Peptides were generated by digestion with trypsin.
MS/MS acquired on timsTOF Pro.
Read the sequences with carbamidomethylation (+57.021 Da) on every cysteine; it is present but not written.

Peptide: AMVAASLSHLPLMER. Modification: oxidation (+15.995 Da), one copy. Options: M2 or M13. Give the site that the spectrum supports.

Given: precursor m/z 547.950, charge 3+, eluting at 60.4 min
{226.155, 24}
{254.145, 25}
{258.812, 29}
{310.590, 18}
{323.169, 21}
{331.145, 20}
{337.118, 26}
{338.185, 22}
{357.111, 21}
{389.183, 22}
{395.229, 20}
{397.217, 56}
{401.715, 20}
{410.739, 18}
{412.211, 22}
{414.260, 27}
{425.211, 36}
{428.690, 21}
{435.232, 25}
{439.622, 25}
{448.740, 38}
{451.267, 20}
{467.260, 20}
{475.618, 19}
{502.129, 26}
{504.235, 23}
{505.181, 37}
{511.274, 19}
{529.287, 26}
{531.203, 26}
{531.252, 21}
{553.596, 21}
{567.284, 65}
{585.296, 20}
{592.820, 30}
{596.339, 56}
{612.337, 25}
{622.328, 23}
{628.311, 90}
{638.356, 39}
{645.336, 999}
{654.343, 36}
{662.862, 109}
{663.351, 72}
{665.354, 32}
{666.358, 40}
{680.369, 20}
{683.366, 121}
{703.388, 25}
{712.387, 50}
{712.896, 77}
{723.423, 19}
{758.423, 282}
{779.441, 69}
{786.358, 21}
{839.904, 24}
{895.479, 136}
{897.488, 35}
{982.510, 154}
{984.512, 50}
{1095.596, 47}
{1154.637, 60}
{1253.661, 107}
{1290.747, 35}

Placement on M2 fits y5 at 645.336, y6 at 758.423 and y8 at 982.510; placement on M13 does not. M2 bears the modification, and the peptide is AM[+15.9949]VAASLSHLPLMER.

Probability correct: 99%
Interpreted peaks:
- y5 2+, 323.169
- b4, 389.183
- SLSH internal, 425.211
- SHLP internal, 435.232
- LSHL internal, 451.267
- y4-NH3, 531.252
- b7-CH4SO, 596.339
- y5-NH3, 628.311
- y5, 645.336
- y12-NH3 2+, 654.343
- b8-CH4SO, 683.366
- y13-H2O 2+, 703.388
- y13 2+, 712.387
- y6, 758.423
- y7, 895.479
- y8, 982.510
- y9, 1095.596
- y11, 1253.661